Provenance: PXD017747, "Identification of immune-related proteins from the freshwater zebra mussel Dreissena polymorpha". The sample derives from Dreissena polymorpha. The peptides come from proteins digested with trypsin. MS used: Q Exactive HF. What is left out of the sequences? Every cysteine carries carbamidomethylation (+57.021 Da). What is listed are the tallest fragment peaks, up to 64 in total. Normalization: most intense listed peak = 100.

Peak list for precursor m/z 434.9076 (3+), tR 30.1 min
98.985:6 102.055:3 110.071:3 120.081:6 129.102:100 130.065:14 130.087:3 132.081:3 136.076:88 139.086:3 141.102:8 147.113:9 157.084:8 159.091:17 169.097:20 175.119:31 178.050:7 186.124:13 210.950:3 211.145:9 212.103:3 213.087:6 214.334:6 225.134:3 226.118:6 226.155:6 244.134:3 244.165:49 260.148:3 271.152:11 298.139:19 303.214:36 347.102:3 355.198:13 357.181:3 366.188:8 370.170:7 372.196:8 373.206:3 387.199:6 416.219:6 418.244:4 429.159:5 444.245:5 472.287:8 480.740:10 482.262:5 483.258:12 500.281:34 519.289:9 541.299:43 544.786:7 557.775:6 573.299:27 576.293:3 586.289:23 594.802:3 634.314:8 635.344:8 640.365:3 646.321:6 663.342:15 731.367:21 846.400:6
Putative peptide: KSGNIYVPAEPK
Confidence in the match: high, 99%
Modifications: none
Molecular formula: C59H95N15O18
Mass error: +2.3 ppm
Intensity explained: 53%
Bonds covered: 8 of 11
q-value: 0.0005
From protein: Large ribosomal subunit protein uL30 (DPMN_069956, A0A9D3Z553)
Location: 73-84
Protein's organism: Dreissena polymorpha
Precursor neutral mass: 1301.701 Da
What each peak is:
102.055	immonium E
129.102	y1-H2O
130.087	y1-NH3
136.076	immonium Y
147.113	y1
226.155	y2-H2O
244.165	y2
271.152	y5 2+
298.139	internal PAE
355.198	y3-H2O
370.170	b4-NH3
373.206	y3
387.199	b4
444.245	y4
472.287	a5
483.258	b5-NH3
500.281	b5
541.299	y5
640.365	y6
646.321	b6-NH3
663.342	b6